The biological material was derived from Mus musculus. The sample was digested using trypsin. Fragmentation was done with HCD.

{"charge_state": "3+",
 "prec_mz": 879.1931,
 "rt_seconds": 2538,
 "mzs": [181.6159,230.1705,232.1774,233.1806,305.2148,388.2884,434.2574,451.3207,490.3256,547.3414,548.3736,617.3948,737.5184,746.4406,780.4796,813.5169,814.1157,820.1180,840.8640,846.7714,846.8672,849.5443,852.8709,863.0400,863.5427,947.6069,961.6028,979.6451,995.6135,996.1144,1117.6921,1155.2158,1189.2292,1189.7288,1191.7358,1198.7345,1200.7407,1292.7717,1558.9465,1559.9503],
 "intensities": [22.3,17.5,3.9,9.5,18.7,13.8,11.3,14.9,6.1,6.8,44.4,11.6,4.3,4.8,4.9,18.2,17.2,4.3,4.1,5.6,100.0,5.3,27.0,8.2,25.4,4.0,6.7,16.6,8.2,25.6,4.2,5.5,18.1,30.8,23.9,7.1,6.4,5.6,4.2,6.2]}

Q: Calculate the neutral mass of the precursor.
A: Mass (neutral) 2634.557 Da, computed as (m/z − 1.00728) × 3.

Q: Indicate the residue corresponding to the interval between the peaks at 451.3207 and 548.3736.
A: The residue matching the gap of 97.0529 is proline (P), residue mass 97.0528.

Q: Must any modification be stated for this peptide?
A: Yes, report a TMTpro tag on the N-terminus, a TMTpro tag on K3, a TMTpro tag on K7, phosphorylation on S10 and a TMTpro tag on K12.

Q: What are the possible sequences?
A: (tmtpro)-EIK(tmtpro)PSEK(tmtpro)PVS(ph)PK(tmtpro), high

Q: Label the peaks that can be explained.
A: whole tag 305.2148, b1 434.2574, y1 451.3207, b3^2 490.3256, b2 547.3414, y2 548.3736, y3-98 617.3948, int. K(tmtpro)PSE 746.4406, y5-98 813.5169, b7^2 863.0400, b3 979.6451, b10-98^2 995.6135, b6 1292.7717, y9-98 1558.9465, y9-98 iso1 1559.9503